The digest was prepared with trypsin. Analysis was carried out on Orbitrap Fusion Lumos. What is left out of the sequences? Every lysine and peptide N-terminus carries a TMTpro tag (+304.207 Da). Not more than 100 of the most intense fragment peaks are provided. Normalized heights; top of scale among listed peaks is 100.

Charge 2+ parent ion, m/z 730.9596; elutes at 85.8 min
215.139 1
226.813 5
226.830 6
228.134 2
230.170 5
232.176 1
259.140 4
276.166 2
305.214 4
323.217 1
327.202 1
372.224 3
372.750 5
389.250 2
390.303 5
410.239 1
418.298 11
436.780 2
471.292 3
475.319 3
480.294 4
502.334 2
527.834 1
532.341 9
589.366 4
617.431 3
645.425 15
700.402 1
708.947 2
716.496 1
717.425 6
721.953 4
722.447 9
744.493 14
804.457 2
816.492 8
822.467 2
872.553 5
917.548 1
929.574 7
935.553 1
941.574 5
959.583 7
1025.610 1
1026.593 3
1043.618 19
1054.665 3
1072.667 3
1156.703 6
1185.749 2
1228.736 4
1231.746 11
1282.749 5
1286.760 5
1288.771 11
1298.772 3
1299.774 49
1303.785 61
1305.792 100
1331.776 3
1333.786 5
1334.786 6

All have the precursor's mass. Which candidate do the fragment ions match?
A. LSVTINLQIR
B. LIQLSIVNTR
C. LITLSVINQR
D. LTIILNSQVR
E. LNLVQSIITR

E.

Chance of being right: 99%
Peak labels: y2-NH3 = 259.140; y2 = 276.166; whole tag = 305.214; internal-NLV = 327.202; y3-NH3 = 372.224; y3 = 389.250; a1 = 390.303; b1 = 418.298; y4 = 502.334; b2 = 532.341; y5 = 589.366; a3 = 617.431; b3 = 645.425; y6-NH3 = 700.402; a4 = 716.496; y6 = 717.425; precursor-H2O++ = 721.953; precursor-NH3++ = 722.447; b4 = 744.493; y7 = 816.492; b5 = 872.553; y8 = 929.574; b6-H2O = 941.574; b6 = 959.583; y9-H2O = 1025.610; y9-NH3 = 1026.593; y9 = 1043.618; b7-H2O = 1054.665; b7 = 1072.667; b8 = 1185.749